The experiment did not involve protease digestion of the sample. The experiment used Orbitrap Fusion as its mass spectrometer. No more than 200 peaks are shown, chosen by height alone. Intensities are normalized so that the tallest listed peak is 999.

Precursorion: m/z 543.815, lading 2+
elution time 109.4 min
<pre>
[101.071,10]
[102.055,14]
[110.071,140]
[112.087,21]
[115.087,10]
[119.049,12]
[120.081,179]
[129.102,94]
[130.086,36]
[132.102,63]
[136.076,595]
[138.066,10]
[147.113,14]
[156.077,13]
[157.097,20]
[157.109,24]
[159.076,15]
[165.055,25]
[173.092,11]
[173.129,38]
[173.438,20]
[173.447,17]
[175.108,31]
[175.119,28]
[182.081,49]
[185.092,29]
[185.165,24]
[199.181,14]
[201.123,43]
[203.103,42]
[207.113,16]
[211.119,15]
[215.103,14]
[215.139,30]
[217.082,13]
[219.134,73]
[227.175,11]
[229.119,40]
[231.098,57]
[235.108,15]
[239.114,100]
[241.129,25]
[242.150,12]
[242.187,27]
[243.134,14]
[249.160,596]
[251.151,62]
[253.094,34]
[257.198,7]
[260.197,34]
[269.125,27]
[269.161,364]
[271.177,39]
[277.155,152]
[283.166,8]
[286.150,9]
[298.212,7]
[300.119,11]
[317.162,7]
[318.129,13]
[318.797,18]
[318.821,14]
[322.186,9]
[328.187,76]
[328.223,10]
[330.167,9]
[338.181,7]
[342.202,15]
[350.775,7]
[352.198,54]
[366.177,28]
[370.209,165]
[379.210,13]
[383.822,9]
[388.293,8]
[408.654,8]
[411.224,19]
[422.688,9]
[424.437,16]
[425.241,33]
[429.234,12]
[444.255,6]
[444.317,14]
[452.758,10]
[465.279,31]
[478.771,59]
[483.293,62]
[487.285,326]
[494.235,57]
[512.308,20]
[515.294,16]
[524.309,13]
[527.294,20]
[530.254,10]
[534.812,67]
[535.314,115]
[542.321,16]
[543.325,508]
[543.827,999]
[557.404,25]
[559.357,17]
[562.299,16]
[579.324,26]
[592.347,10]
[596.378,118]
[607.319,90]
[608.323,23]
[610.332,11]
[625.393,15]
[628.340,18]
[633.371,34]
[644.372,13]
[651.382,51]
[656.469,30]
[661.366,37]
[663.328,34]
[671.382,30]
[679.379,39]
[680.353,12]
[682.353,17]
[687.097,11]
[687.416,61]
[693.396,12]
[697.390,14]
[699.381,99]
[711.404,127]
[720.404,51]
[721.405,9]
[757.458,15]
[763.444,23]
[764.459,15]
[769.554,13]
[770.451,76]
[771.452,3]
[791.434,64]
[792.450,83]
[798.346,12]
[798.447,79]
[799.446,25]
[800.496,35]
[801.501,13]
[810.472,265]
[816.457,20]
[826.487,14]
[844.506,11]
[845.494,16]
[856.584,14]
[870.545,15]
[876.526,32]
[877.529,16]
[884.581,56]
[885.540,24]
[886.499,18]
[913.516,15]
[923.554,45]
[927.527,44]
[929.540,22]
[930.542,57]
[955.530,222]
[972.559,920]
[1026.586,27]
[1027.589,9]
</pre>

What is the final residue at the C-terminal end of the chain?
Leucine or isoleucine, written L/I.

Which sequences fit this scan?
{"YIVDLLTHL": 0.99}

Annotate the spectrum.
y1+ = 132.102 | y2+ = 269.161 | y3+ = 370.209 | y4+ = 483.293 | y4++ = 242.150 | y5+ = 596.378 | y6+ = 711.404 | y7+ = 810.472 | y8+ = 923.554 | b2+ = 277.155 | b8+ = 955.530 | y2-H2O+ = 251.151 | y3-H2O+ = 352.198 | y4-H2O+ = 465.279 | y6-H2O+ = 693.396 | a2+ = 249.160 | a8+ = 927.527 | parent-H2O++ = 534.812 | int(LL-CO) = 199.181 | int(DL-CO) = 201.123 | int(TH-CO) = 211.119 | int(VD) = 215.103 | int(LT) = 215.139 | int(LL) = 227.175 | int(DL) = 229.119 | int(TH) = 239.114 | int(IVD) = 328.187 | int(LLT) = 328.223 | int(DLL) = 342.202 | Imm-H = 110.071 | Imm-Y = 136.076
Probable co-eluting peptide: REIQTAVRL (2+, m/z 543.33): b2+ = 286.150 | b4+ = 527.294 | y5+ = 559.357 | b5+ = 628.340 | y6+ = 687.416 | b6+ = 699.381 | b7+ = 798.447 | y7+ = 800.496 | y8+ = 929.540